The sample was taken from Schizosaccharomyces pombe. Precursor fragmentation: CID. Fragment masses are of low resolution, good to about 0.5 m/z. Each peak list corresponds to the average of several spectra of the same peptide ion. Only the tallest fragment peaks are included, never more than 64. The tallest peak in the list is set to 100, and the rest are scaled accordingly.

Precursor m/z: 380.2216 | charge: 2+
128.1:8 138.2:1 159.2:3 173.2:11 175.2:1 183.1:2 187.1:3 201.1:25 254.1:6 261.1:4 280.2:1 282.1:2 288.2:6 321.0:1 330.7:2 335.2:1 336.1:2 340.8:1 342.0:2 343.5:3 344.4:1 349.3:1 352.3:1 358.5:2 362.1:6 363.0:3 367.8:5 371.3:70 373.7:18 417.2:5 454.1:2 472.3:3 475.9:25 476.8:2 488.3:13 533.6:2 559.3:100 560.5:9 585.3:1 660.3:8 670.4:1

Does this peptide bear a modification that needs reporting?
Modifications to report: none.

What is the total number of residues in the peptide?
7 residues in total.

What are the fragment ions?
288.2,y2 +IR
417.2,y3 +E
488.3,y4 +A
559.3,y5 +A
660.3,y6 +T
201.1,b2 +VT
472.3,b5 +AAE
183.1,b2-H2O
254.1,b3-H2O
173.2,a2
371.3,parent-H2O^2

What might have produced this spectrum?
VTAAEIR
How sure: 0.99